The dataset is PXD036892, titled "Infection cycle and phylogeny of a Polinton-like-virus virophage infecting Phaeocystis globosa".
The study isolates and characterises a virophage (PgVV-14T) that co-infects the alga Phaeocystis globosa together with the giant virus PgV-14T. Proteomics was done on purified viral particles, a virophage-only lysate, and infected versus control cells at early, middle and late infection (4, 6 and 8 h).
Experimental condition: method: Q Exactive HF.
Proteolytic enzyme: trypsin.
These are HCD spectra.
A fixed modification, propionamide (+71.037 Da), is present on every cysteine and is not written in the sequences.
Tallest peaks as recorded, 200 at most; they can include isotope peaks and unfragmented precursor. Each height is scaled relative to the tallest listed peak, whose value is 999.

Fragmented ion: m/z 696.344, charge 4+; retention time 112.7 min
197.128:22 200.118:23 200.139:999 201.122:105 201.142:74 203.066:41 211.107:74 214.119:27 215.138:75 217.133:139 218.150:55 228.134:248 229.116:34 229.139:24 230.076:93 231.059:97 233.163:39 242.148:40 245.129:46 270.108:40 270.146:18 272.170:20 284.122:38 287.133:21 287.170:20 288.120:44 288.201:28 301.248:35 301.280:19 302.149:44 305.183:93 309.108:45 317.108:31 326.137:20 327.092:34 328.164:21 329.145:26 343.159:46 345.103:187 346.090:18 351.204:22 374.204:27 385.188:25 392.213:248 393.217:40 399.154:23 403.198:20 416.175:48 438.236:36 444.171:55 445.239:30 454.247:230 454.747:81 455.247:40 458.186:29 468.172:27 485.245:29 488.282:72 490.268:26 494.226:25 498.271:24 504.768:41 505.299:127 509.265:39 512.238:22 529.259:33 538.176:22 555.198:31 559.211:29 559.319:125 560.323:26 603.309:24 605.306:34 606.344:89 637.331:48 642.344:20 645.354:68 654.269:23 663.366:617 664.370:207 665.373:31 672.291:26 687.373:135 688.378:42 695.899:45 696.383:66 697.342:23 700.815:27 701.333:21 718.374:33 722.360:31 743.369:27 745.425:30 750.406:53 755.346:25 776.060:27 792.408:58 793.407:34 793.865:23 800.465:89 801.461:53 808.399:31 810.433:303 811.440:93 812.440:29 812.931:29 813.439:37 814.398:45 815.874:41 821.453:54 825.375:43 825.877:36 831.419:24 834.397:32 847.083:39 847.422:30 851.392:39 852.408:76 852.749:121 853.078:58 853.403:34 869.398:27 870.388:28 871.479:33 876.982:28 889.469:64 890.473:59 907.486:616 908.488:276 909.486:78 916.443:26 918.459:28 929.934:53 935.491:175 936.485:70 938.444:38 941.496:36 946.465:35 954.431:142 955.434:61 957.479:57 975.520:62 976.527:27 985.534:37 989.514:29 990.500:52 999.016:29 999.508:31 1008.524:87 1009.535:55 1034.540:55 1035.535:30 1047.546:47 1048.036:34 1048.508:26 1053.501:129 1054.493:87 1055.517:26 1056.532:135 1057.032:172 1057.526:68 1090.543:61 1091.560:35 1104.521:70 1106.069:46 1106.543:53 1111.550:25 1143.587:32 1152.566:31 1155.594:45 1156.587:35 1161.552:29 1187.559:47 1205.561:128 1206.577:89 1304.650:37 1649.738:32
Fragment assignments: [(197.128, "int. TI-H2O"), (200.139, "a2"), (201.122, "y2-NH3"), (201.142, "a2 isotope"), (203.066, "int. DD-CO"), (211.107, "b2-NH3"), (214.119, "int. NV"), (215.138, "int. TI"), (217.133, "int. PF-CO"), (218.150, "y2"), (228.134, "b2"), (229.116, "int. LD"), (229.139, "b2 isotope"), (230.076, "int. DN"), (231.059, "int. DD"), (245.129, "int. PF"), (287.170, "y3-H2O"), (302.149, "int. PFG"), (305.183, "y3"), (326.137, "b3-NH3"), (329.145, "int. DNV"), (343.159, "b3"), (345.103, "int. DDN"), (374.204, "y4-H2O"), (392.213, "y4"), (393.217, "y4 isotope"), (403.198, "int. TPFG"), (444.171, "int. DDNV"), (445.239, "y9-H2O++"), (454.247, "y9++"), (454.747, "y9++ isotope"), (455.247, "y9++ 2nd isotope"), (458.186, "b4"), (504.768, "y10++"), (505.299, "y5"), (555.198, "b5-NH3"), (603.309, "int. PFGTIS"), (605.306, "y12-NH3++"), (606.344, "y6"), (645.354, "y7-H2O"), (654.269, "b6-NH3"), (663.366, "y7"), (664.370, "y7 isotope"), (665.373, "y7 2nd isotope"), (792.408, "y8-H2O"), (793.407, "y8-H2O isotope"), (810.433, "y8"), (811.440, "y8 isotope"), (812.440, "y8 2nd isotope"), (812.931, "y15++"), (813.439, "y15++ isotope"), (852.408, "y23+++"), (852.749, "y23+++ isotope"), (853.078, "y23+++ 2nd isotope"), (876.982, "y16++"), (889.469, "y9-H2O"), (890.473, "y9-H2O isotope"), (907.486, "y9"), (908.488, "y9 isotope"), (909.486, "y9 2nd isotope"), (929.934, "b16-NH3++"), (938.444, "b16++"), (941.496, "y17++"), (990.500, "y18-NH3++"), (999.016, "y18++"), (1008.524, "y10"), (1009.535, "y10 isotope"), (1047.546, "y19-H2O++"), (1056.532, "y19++"), (1057.032, "y19++ isotope"), (1057.526, "y19++ 2nd isotope"), (1106.069, "y20++"), (1155.594, "y11"), (1187.559, "b21-NH3++")]
Possible peptides:
  NLDDNVDDEKLREAFTPFGTISSAK (0.99)
Elemental formula: C120H188N32O44
Monoisotopic mass: 2781.3457 Da
Bonds covered: 19 of 24
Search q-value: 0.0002
Protein match: Polyadenylate-binding protein (PANT1444_LOCUS11531, A0A7S0ETD6)